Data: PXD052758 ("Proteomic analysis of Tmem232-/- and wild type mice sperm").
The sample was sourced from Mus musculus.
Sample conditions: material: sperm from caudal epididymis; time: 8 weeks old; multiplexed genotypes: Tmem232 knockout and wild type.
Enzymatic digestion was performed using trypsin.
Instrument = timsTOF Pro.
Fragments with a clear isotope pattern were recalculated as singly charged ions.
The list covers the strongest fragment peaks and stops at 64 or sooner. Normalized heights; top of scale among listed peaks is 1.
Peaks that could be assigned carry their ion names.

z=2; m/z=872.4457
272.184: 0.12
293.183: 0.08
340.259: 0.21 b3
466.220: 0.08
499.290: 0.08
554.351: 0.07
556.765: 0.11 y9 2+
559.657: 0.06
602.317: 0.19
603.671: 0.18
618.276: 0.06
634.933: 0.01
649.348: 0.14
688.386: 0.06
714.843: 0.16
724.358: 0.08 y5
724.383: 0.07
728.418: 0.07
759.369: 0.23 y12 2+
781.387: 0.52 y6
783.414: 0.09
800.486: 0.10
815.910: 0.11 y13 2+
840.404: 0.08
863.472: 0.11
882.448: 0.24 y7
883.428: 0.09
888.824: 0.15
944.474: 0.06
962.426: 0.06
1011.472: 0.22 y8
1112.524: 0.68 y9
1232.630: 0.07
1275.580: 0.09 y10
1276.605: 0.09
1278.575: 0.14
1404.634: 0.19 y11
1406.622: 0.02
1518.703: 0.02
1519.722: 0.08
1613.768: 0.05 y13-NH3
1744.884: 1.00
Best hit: LLLEYTETGYEEKR
Posterior probability: 99%
Mods: none; Formula: C78H122N18O27; Mass error: +2.4 ppm; Share of listed intensity explained: 43%; Backbone bonds with an ion: 9 of 13; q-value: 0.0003; Protein: Glutathione S-transferase Mu 6 (Gstm6, O35660); Stretches of unproven order: Y10-R14